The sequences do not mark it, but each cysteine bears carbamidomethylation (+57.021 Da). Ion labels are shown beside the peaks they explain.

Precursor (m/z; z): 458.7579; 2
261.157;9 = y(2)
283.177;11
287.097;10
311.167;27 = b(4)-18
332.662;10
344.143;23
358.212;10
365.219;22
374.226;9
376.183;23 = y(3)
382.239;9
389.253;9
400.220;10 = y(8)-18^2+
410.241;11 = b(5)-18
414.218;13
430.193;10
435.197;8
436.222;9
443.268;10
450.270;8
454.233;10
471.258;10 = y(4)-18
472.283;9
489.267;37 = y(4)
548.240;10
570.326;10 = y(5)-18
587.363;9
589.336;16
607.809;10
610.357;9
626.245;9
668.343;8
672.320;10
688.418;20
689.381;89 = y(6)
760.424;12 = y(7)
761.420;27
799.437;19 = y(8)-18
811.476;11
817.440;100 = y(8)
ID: VGATVLDNK
Confidence in the match: secure, 99%
Mods: none
Molecular formula: C39H69N11O14
Calculated monoisotopic mass: 915.5025 Da
Error: -1.4 ppm
Intensity explained: 52%
Cleavages seen: 6 of 8
Measured neutral mass: 915.501 Da

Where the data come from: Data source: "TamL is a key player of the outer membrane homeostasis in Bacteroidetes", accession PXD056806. Sample: Flavobacterium johnsoniae. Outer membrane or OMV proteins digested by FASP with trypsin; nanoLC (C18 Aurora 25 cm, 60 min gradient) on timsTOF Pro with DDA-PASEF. Recorded for this sample: medium: CYE medium. Peptides were generated by digestion with trypsin. The instrument in this experiment was timsTOF Pro.